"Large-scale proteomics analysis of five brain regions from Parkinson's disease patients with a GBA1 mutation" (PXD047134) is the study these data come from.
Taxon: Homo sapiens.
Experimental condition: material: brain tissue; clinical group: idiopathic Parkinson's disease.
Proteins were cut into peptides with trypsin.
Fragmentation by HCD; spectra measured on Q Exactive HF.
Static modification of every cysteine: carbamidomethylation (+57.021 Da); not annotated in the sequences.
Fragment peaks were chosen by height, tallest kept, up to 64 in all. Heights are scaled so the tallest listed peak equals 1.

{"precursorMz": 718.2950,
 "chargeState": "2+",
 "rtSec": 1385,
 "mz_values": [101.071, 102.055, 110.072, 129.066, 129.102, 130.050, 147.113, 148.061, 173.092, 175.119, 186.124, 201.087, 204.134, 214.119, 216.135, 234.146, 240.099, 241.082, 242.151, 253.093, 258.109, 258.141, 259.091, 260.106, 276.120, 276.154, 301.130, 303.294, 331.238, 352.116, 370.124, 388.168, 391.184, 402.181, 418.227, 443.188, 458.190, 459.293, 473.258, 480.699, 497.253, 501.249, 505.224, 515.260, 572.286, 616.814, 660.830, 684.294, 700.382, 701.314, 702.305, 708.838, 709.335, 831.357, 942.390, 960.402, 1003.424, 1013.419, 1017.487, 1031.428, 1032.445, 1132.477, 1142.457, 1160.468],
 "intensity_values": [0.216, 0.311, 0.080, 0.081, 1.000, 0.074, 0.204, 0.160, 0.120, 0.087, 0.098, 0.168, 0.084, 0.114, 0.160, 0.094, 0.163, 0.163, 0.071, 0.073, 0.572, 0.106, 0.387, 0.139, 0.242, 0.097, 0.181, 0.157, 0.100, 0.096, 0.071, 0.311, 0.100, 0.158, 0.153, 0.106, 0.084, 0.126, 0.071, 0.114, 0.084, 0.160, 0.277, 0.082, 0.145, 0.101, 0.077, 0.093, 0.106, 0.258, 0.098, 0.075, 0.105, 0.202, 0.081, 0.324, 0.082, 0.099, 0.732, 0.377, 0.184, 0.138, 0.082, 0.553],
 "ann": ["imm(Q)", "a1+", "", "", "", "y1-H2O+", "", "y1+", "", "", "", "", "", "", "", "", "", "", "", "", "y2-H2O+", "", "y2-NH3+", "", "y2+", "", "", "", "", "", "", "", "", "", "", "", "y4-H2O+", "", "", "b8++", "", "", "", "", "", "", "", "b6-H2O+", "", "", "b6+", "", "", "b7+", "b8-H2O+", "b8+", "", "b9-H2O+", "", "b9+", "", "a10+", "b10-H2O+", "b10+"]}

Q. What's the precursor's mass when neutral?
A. 1434.575 Da, obtained as 2 × (m/z − 1.00728).

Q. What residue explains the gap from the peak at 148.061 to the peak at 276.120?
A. That is a gap of 128.059, so it matches glutamine (Q) (residue mass 128.059).

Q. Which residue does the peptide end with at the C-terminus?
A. It is glutamate (E).

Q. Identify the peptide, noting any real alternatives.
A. ESAREEEEAEQE - 99%

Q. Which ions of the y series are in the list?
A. y1 and y2.

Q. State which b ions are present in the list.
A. b6, b7, b8, b9 and b10.

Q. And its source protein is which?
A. Neurosecretory protein VGF (VGF, O15240), residues 359 to 370.